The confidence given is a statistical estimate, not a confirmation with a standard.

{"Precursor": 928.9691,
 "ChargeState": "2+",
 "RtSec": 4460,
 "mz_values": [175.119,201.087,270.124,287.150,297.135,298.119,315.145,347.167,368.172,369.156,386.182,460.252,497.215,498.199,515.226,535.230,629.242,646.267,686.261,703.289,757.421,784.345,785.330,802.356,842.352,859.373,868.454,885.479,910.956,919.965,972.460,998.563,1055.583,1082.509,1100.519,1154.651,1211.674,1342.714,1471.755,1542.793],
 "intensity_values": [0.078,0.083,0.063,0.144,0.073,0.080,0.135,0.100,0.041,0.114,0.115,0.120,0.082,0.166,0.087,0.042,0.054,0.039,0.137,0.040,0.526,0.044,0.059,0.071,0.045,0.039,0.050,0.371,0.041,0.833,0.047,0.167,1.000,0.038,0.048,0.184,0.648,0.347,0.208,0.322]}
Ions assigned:
m/z 175.119: y1
m/z 201.087: AE internal
m/z 287.150: a2
m/z 297.135: b2-H2O
m/z 298.119: b2-NH3
m/z 315.145: b2
m/z 347.167: y3
m/z 368.172: b3-H2O
m/z 369.156: b3-NH3
m/z 386.182: b3
m/z 460.252: y4
m/z 497.215: b4-H2O
m/z 498.199: b4-NH3
m/z 515.226: b4
m/z 629.242: b5-NH3
m/z 646.267: b5
m/z 686.261: b6-NH3
m/z 703.289: b6
m/z 757.421: y7
m/z 784.345: b7-H2O
m/z 785.330: b7-NH3
m/z 802.356: b7
m/z 842.352: b8-NH3
m/z 859.373: b8
m/z 868.454: y8-NH3
m/z 885.479: y8
m/z 919.965: prec-H2O^2
m/z 972.460: b9
m/z 998.563: y9
m/z 1055.583: y10
m/z 1082.509: b10-H2O
m/z 1100.519: b10
m/z 1154.651: y11
m/z 1211.674: y12
m/z 1342.714: y13
m/z 1471.755: y14
m/z 1542.793: y15
Suggested sequence: QWAEMGVGIQPTVLGDR, 99%
Modified residues: none
Molecular formula: C81H129N23O25S
Calculated monoisotopic mass: 1855.9251 Da
Error: -0.8 ppm
Residues whose order the peaks leave open: Q1-W2, P11-V13, G15-D16

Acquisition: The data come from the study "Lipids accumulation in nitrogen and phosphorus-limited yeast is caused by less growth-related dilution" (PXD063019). The study's record names Yarrowia lipolytica and Rhodotorula toruloides. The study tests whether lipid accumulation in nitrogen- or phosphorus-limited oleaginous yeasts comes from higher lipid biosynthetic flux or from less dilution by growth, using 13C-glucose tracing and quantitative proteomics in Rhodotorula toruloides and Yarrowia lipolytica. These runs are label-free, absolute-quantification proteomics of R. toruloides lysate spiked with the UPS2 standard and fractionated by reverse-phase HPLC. The digest was prepared with trypsin. Fragmentation was done with HCD.